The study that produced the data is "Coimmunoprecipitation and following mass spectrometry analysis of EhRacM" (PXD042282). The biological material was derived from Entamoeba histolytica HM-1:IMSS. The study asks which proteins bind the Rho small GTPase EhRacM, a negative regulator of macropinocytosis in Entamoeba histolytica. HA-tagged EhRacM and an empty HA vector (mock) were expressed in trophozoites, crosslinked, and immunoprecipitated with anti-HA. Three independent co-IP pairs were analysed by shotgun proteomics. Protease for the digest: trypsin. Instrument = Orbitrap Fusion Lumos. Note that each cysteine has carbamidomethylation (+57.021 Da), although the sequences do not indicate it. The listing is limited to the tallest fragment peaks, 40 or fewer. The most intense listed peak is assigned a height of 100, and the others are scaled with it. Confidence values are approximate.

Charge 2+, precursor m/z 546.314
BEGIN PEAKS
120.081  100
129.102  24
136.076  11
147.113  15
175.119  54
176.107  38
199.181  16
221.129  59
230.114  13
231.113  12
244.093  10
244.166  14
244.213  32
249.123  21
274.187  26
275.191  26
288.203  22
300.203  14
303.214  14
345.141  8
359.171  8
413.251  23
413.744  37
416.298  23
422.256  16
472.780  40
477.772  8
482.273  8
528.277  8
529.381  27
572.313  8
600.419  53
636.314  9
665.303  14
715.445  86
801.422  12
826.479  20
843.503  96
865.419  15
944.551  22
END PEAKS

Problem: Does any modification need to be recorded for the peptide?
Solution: No, there is none to report.

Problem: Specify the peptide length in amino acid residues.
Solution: 9 amino acid residues.

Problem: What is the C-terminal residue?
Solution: The residue is arginine (R).

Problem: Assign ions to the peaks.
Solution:
| m/z | ion |
|---|---|
| 175.119 | y1 |
| 303.214 | y2 |
| 416.298 | y3 |
| 529.381 | y4 |
| 600.419 | y5 |
| 715.445 | y6 |
| 843.503 | y7 |
| 422.256 | y7^2 |
| 944.551 | y8 |
| 472.780 | y8^2 |
| 249.123 | b2 |
| 826.479 | y7-NH3 |
| 413.251 | y7-H2O^2 |
| 413.744 | y7-NH3^2 |
| 231.113 | b2-H2O |
| 359.171 | b3-H2O |
| 221.129 | a2 |
| 230.114 | internal-TQ |
| 244.093 | internal-QD |
| 345.141 | internal-TQD |
| 120.081 | immonium F |

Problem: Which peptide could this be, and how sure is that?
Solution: FTQDAIIKR
Confidence in the match: 99%

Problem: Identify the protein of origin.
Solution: 60S ribosomal protein L14, putative (EHI_184470, C4M6S2), residues 80 to 88; number of other genes with the same peptide: 2.

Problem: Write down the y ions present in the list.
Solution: y1, y2, y3, y4, y5, y6, y7 and y8.

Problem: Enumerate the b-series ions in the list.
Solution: b2.

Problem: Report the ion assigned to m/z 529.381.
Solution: At m/z 529.381: y4, corresponding to the last 4 residues (IIKR), charge 1+.